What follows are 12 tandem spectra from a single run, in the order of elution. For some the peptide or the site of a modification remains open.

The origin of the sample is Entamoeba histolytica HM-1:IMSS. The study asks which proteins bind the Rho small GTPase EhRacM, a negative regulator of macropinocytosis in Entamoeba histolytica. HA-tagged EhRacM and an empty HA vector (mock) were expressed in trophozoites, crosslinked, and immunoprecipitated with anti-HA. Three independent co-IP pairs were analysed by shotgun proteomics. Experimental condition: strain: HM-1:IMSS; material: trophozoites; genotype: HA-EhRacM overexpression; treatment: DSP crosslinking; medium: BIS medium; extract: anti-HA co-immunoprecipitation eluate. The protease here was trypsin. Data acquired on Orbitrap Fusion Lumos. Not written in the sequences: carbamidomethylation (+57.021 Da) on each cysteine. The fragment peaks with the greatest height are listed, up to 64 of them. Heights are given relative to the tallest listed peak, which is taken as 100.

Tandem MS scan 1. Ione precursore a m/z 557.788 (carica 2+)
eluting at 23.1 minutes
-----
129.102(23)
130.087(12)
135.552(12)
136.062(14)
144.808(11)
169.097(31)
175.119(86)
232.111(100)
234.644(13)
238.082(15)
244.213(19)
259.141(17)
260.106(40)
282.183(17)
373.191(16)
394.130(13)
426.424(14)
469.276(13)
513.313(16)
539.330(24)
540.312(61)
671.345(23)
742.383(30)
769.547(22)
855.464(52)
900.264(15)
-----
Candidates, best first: {"CVLAASGHTAK": 0.90}
Bonds covered: 3 of 10
Annotation: 671.345 is y7, 742.383 is y8, 855.464 is y9, 260.106 is b2, 373.191 is b3, 129.102 is y1-H2O, 130.087 is y1-NH3, 232.111 is a2

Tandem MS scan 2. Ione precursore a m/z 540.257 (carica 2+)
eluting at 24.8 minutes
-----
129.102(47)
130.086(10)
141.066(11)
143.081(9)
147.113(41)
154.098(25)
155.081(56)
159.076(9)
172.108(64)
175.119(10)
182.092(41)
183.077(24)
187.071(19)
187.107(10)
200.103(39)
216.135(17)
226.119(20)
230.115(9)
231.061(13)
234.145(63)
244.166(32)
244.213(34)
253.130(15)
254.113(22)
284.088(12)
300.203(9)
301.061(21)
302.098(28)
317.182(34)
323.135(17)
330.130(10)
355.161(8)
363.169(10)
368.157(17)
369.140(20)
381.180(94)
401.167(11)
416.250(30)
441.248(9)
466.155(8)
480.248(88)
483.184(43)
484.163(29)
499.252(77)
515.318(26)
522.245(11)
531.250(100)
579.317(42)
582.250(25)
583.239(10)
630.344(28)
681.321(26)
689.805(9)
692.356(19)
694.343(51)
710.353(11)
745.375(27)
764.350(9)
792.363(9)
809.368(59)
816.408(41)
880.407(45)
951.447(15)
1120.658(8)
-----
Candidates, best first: no reliable match

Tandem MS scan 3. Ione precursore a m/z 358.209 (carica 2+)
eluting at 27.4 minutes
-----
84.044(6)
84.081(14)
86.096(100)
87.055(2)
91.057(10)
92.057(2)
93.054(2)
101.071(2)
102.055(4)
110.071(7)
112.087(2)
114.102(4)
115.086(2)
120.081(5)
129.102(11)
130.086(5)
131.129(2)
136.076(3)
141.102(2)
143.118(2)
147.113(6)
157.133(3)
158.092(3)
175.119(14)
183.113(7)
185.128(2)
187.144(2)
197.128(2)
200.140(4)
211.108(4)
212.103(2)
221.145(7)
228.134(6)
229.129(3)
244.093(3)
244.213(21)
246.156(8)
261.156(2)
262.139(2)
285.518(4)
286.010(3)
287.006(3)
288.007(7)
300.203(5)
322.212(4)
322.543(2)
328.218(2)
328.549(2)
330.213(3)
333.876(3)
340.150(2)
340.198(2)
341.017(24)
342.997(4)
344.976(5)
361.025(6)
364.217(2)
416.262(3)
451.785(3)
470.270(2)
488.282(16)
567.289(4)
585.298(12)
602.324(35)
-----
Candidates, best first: none found

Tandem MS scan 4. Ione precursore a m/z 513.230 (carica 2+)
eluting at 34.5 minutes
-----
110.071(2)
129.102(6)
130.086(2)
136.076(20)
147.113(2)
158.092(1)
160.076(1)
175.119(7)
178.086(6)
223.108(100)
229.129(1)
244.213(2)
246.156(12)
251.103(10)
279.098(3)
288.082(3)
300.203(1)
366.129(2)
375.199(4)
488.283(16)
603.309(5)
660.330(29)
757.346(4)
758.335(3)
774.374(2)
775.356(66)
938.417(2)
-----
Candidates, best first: {"DKEEYDAR": 0.45, "anything else": 0.55}
Annotation: 175.119 is y1, 246.156 is y2, 158.092 is y1-NH3, 229.129 is y2-NH3, 136.076 is Imm-Y

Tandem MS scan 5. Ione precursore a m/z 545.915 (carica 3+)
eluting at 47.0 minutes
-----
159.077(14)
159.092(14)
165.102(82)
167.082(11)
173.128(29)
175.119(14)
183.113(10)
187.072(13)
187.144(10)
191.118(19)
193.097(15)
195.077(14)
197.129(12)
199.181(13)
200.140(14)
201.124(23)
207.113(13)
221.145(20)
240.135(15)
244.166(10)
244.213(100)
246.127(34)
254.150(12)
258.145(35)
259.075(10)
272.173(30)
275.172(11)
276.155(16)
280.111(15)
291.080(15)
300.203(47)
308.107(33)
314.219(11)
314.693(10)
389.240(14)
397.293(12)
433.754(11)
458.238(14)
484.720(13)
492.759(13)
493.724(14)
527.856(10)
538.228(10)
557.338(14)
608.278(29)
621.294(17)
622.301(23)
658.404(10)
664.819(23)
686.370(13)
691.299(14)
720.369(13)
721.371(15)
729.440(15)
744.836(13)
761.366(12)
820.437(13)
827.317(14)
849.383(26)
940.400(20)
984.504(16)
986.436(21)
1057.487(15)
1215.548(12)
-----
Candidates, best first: {"FCISAAHTDEDIEK": 0.99}
Bonds covered: 8 of 13
Annotation: 276.155 is y2, 389.240 is y3, 849.383 is y7, 986.436 is y8, 493.724 is y8++, 1057.487 is y9, 1215.548 is y11, 608.278 is y11++, 664.819 is y12++, 744.836 is y13++, 308.107 is b2, 258.145 is y2-H2O, 484.720 is y8-H2O++, 280.111 is a2

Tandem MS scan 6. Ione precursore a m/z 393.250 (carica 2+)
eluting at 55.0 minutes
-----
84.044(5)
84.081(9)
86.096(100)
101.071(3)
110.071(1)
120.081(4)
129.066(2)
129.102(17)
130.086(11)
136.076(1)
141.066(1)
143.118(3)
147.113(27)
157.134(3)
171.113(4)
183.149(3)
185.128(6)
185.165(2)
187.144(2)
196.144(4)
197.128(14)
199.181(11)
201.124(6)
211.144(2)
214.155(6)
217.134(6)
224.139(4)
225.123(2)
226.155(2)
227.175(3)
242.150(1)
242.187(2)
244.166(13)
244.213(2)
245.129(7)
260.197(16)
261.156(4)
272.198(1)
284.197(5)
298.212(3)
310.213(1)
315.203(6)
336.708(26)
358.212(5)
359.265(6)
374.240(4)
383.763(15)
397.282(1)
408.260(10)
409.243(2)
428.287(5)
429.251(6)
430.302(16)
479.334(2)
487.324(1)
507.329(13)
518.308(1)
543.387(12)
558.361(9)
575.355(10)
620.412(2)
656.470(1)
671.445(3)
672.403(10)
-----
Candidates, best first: {"IPFIAPK": 0.90}
Bonds covered: 6 of 6
Annotation: 147.113 is y1, 244.166 is y2, 315.203 is y3, 428.287 is y4, 575.355 is y5, 672.403 is y6, 336.708 is y6++, 211.144 is b2, 358.212 is b3, 129.102 is y1-H2O, 130.086 is y1-NH3, 226.155 is y2-H2O, 183.149 is a2, 157.134 is int IA-CO, 185.128 is int IA, 217.134 is int PF-CO, 245.129 is int PF, 429.251 is int PFIA, 84.081 is Imm-K-NH3, 86.096 is Imm-L/I, 120.081 is Imm-F
Probably co-isolated: QLLAVIK, 2+, precursor 392.77. Ions: 242.150 is b2, 260.197 is y2, 359.265 is y3, 430.302 is y4, 543.387 is y5, 656.470 is y6

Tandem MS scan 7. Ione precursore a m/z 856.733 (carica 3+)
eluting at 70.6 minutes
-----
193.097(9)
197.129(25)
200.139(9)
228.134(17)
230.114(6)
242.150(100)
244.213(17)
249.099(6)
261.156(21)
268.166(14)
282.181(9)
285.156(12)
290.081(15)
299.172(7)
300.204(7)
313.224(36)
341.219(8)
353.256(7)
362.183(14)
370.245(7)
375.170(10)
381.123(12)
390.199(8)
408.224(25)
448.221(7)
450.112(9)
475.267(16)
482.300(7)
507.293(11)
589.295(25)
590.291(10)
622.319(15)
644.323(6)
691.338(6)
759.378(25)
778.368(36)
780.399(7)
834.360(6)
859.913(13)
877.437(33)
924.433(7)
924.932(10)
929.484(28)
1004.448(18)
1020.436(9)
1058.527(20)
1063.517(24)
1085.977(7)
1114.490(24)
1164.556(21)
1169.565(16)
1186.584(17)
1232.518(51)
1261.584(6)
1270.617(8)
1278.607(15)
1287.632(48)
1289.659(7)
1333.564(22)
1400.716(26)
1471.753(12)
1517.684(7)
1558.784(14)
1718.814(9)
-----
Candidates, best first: {"SSPFGSSTEPPRDKDTTSSTGEAAR": 0.60, "anything else": 0.40}
Annotation: 691.338 is y7, 778.368 is y8
Probably co-isolated: FTWNTWVSTSQEAR, 2+, precursor 856.91. Ions: 590.291 is y5, 877.437 is y8, 1063.517 is y9, 1278.607 is y11

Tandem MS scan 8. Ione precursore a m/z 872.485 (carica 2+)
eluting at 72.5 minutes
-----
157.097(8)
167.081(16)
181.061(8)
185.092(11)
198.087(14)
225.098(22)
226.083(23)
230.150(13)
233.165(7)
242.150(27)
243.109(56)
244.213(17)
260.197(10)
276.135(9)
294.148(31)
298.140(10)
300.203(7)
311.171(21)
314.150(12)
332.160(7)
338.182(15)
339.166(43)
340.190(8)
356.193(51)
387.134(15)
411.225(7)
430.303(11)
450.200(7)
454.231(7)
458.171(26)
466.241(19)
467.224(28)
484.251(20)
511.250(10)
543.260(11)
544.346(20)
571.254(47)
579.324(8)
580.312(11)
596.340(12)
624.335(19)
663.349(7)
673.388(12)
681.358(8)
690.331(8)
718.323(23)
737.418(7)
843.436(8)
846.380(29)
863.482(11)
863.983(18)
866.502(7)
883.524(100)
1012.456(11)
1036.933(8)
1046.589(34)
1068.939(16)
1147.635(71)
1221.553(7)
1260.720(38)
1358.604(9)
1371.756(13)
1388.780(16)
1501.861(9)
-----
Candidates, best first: {"QNLQITYPLENGIIK": 0.99}
Bonds covered: 10 of 14
Annotation: 260.197 is y2, 430.303 is y4, 544.346 is y5, 673.388 is y6, 883.524 is y8, 1046.589 is y9, 1147.635 is y10, 1260.720 is y11, 1388.780 is y12, 1501.861 is y13, 243.109 is b2, 356.193 is b3, 484.251 is b4, 866.502 is y8-NH3, 1371.756 is y12-NH3, 225.098 is b2-H2O, 226.083 is b2-NH3, 338.182 is b3-H2O, 339.166 is b3-NH3, 466.241 is b4-H2O, 467.224 is b4-NH3, 579.324 is b5-H2O, 580.312 is b5-NH3, 681.358 is b6-NH3, 843.436 is b7-H2O, 863.482 is precursor-H2O++, 242.150 is int LQ, 340.190 is int PLE, 454.231 is int PLEN, 511.250 is int PLENG, 624.335 is int PLENGI, 863.983 is precursor-H2O++ iso1

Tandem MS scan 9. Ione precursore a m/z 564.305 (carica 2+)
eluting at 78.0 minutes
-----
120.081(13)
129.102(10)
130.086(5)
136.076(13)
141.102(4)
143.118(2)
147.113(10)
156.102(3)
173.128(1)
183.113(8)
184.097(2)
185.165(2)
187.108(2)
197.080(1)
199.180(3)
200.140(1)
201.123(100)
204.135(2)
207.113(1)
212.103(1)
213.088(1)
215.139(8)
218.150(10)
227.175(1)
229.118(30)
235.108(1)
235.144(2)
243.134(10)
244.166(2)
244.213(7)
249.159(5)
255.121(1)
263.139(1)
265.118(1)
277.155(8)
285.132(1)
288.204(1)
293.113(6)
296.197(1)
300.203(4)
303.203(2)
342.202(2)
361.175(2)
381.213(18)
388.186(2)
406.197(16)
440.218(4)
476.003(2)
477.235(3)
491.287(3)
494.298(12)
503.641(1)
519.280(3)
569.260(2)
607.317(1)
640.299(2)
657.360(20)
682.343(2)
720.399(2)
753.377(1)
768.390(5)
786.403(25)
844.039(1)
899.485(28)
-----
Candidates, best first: {"DLLEYLYAK": 0.99}
Bonds covered: 7 of 8
Annotation: 147.113 is y1, 218.150 is y2, 381.213 is y3, 494.298 is y4, 657.360 is y5, 786.403 is y6, 899.485 is y7, 229.118 is b2, 342.202 is b3, 129.102 is y1-H2O, 130.086 is y1-NH3, 200.140 is y2-H2O, 768.390 is y6-H2O, 201.123 is a2, 199.180 is int LL-CO, 207.113 is int YA-CO, 215.139 is int LE-CO, 227.175 is int LL, 235.108 is int YA, 243.134 is int LE, 249.159 is int YL-CO, 265.118 is int EY-CO, 277.155 is int YL, 293.113 is int EY, 388.186 is int LEY-H2O, 406.197 is int LEY, 440.218 is int YLY, 519.280 is int LLEY, 569.260 is int EYLY, 136.076 is Imm-Y

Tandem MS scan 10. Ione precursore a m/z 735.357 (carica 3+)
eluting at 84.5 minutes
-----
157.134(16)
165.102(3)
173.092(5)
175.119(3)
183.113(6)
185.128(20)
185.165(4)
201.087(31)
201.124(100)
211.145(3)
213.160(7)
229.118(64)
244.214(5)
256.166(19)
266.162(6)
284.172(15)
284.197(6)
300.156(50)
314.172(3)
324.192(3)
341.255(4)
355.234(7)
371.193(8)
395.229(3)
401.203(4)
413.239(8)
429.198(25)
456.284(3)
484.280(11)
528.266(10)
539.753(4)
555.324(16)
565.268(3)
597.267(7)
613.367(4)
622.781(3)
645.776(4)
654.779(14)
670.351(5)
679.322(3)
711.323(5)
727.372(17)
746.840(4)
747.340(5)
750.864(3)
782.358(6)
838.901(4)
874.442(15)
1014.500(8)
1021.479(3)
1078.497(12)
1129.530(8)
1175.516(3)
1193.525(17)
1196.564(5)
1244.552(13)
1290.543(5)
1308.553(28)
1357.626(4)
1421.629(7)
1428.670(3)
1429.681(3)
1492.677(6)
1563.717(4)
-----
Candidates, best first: {"DLAEVLAAIDNGM(+15.99)FGDASIHK at M+1": 0.90}
Bonds covered: 11 of 20
Annotation: 284.172 is y2, 555.324 is y5, 670.351 is y6, 727.372 is y7, 874.442 is y8, 1021.479 is y9, 1078.497 is y10, 539.753 is y10++, 229.118 is b2, 300.156 is b3, 429.198 is b4, 528.266 is b5, 266.162 is y2-H2O, 1014.500 is y10-CH4SO, 1175.516 is y11-NH3, 1290.543 is y12-NH3, 645.776 is y12-NH3++, 201.124 is a2, 401.203 is a4, 157.134 is int LA-CO, 173.092 is int AE-CO, 185.128 is int LA, 185.165 is int VL-CO, 201.087 is int AE, 213.160 is int VL, 256.166 is int LAA, 284.197 is int VLA, 314.172 is int LAE, 355.234 is int VLAA, 371.193 is int AAID, 413.239 is int LAEV

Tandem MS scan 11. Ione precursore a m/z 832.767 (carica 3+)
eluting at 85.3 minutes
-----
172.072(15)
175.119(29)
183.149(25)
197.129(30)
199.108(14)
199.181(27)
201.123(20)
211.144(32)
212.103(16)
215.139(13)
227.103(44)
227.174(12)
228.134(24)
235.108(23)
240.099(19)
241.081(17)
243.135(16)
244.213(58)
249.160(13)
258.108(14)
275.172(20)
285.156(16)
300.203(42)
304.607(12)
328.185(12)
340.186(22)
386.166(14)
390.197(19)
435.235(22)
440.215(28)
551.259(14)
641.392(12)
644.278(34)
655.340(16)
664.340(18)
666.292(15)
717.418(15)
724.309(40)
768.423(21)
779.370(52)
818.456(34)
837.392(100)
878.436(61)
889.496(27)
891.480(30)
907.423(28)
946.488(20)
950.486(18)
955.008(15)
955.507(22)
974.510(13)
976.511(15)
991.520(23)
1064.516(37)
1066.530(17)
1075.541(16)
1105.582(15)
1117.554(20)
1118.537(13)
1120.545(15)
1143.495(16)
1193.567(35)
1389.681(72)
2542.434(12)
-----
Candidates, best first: {"GLVQEQLPEIPVENILCEPYR": 0.99}
Bonds covered: 9 of 20
Annotation: 175.119 is y1, 435.235 is y3, 724.309 is y5, 837.392 is y6, 1064.516 is y8, 1193.567 is y9, 1389.681 is y11, 655.340 is b6, 768.423 is b7, 976.511 is b9-H2O, 340.186 is int LPE, 386.166 is int QEQ, 440.215 is int PVEN

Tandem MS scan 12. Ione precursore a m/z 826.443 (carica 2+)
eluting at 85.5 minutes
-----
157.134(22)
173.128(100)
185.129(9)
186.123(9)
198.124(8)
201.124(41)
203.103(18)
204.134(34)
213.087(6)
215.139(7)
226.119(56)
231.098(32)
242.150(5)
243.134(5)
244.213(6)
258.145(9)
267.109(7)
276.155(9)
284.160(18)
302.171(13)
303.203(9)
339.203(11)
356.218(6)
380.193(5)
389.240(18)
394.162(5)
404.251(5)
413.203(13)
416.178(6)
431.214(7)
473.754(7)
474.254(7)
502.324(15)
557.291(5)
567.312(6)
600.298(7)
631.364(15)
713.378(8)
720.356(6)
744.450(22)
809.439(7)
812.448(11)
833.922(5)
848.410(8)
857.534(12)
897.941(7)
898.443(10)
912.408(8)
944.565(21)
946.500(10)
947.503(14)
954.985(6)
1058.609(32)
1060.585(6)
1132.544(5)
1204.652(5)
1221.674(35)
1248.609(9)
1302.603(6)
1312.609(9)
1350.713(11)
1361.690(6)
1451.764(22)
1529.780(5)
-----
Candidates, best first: {"SITEYNSLLEILEK": 0.99}
Bonds covered: 11 of 13
Annotation: 276.155 is y2, 389.240 is y3, 502.324 is y4, 631.364 is y5, 744.450 is y6, 857.534 is y7, 944.565 is y8, 1058.609 is y9, 1221.674 is y10, 1350.713 is y11, 1451.764 is y12, 201.124 is b2, 302.171 is b3, 431.214 is b4, 258.145 is y2-H2O, 1204.652 is y10-NH3, 284.160 is b3-H2O, 413.203 is b4-H2O, 1132.544 is b10-H2O, 173.128 is a2, 203.103 is int TE-CO, 213.087 is int TE-H2O, 215.139 is int IT, 231.098 is int TE, 243.134 is int LE, 356.218 is int LLE, 394.162 is int TEY
Probably co-isolated: ALGDKDIVCVDDLIHEIYTVGK, 3+, precursor 825.09. Ions: 185.129 is b2, 204.134 is y2, 242.150 is b3, 303.203 is y3, 404.251 is y4, 567.312 is y5, 600.298 is b6, 713.378 is b7, 809.439 is y7, 812.448 is b8, 946.500 is y8